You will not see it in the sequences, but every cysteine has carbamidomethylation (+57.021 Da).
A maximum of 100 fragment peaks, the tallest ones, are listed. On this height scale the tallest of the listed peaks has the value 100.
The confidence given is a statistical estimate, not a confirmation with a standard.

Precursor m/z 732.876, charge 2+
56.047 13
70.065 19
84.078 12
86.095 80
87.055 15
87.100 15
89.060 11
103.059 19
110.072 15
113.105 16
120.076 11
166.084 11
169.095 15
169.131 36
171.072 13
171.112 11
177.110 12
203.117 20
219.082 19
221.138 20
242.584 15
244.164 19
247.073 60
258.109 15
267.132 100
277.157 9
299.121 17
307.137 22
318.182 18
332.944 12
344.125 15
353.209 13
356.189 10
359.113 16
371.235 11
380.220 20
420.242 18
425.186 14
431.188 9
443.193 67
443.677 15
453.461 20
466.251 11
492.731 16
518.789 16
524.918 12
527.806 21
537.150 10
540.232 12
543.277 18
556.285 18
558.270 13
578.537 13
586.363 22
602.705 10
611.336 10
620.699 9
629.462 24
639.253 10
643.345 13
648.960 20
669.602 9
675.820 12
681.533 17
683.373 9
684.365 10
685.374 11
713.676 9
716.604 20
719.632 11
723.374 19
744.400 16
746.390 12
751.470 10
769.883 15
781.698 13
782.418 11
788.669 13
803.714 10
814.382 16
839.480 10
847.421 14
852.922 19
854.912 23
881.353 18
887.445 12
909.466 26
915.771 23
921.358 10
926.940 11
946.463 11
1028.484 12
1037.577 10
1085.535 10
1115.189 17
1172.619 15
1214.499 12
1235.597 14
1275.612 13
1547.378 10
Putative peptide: DMPVLPEFVGLTF (prob. 99%)
Mods: none | Molecular formula: C70H105N13O19S | Theoretical neutral mass: 1463.7370 Da | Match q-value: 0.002
Annotation: Imm-P 70.065 | Imm-L/I 86.095 | Imm-L/I isotope 87.100 | y(1) 166.084 | a(2) 219.082 | b(2) 247.073 | y(2) 267.132 | b(3) 344.125 | y(3) 380.220 | b(4)-H2O 425.186 | b(4) 443.193 | internal PEFVGL 643.345 | y(6) 683.373 | y(8) 909.466 | b(10) 1085.535

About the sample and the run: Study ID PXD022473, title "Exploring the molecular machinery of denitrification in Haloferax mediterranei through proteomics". The origin of the sample is Haloferax mediterranei ATCC 33500. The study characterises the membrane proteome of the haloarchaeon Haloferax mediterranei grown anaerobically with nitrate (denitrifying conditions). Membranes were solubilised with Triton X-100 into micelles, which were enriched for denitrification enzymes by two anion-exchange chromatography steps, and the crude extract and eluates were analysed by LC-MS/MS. Sample conditions: strain: R-4 (ATCC 33500); material: membrane fraction (detergent micelles); genotype: wild type; treatment: anaerobic with 50 mM nitrate (denitrifying); time: 6 days anaerobic incubation; medium: 20% salt water with 0.5% yeast extract; extract: Triton X-100 solubilised membrane proteins; method: reversed-phase peptide LC, positive ESI QTOF, Auto MS/MS. Proteins were digested with trypsin. Note that fragmentation was by CID.